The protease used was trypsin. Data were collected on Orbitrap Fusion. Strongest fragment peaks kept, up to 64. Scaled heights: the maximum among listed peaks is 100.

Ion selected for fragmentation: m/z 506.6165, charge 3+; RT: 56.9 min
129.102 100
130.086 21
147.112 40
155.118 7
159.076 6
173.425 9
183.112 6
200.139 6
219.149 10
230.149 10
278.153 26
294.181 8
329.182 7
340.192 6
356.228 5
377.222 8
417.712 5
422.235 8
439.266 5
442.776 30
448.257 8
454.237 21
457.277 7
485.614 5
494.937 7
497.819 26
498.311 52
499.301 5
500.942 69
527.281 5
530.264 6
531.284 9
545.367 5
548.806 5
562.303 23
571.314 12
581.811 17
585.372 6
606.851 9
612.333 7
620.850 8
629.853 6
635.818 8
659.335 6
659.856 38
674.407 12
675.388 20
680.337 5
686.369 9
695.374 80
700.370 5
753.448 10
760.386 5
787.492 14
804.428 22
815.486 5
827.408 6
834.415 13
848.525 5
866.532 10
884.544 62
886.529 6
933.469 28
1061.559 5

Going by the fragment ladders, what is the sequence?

The neutral mass is 1516.828 Da for the 3+ precursor at m/z 506.6165.

y series, reading in from the C-terminus, initial value water plus a proton (19.018):
y1 147.112: +128.094 = K
y2 278.153: +131.041 = M
y3 377.222: +99.069 = V
y4 448.257: +71.035 = A
y5 562.303: +114.046 = N
y6 675.388: +113.085 = L/I
y7 804.428: +129.040 = E
y8 933.469: +129.041 = E
y9 1061.559: +128.090 = K
What is left from the last y ion to MH+: 456.28 = residues not identified by this step

From the N-terminus, the b series, with one proton (1.007) as its origin:
b2 200.139: +199.132 = a gap that could be A + K
b? 356.228: +156.089 = a gap that could be R, or G + V
b? 457.277: +101.049 = T
b? 585.372: +128.095 = K

Result: [199.132][156.089]TKEELNAVMK, incomplete where a mass is shown. Mass does not tell L from I, so L stands for either.

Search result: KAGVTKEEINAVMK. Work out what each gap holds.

199.132 Da is KA, whose residues add up to 199.132.
156.089 Da is GV, whose residues add up to 156.090.
Its calculated mass is 1516.828 Da, and the precursor gives 1516.828.

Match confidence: 99%
Annotated peaks:
  129.102 y1-H2O
  130.086 y1-NH3
  147.112 y1
  183.112 b2-NH3
  200.139 b2
  230.149 int. TK
  278.153 y2
  329.182 int. AGVT
  356.228 b4
  377.222 y3
  422.235 b8 2+
  439.266 b5-H2O
  448.257 y4
  457.277 b5
  500.942 precursor-NH3 3+
  527.281 b10-NH3 2+
  531.284 y9 2+
  562.303 y5
  571.314 b11 2+
  581.811 y10 2+
  585.372 b6
  612.333 b12-NH3 2+
  620.850 b12 2+
  659.856 y12 2+
  675.388 y6
  686.369 b13 2+
  695.374 y13 2+
  804.428 y7
  933.469 y8
  1061.559 y9